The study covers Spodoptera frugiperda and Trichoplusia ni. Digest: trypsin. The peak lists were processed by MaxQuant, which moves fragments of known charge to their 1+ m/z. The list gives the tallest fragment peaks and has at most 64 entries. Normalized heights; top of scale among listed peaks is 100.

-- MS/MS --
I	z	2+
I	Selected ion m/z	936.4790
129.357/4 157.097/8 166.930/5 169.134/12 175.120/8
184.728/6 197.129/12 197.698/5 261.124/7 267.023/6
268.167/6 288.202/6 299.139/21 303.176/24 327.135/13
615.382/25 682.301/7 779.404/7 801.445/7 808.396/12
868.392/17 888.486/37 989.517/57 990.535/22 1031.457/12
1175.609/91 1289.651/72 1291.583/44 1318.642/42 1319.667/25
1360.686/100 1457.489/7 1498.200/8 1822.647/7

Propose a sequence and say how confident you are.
{"LDSPVANWTSADVEVLR": "near certain, 99%"}

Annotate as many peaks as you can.
175.120 [y1], 288.202 [y2], 615.382 [y5], 801.445 [y7], 888.486 [y8], 989.517 [y9], 1175.609 [y10], 1289.651 [y11], 1360.686 [y12], 169.134 [int PV-28], 197.129 [int PV], 268.167 [int PVA]

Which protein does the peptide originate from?
Protein wings apart-like isoform X1 (LOC113496351, A0A7E5VST7, Trichoplusia ni), residues 953 to 969.

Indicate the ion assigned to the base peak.
m/z 1360.686 is assigned as y12, that is, the last 12 residues (ANWTSADVEVLR), charge 1+.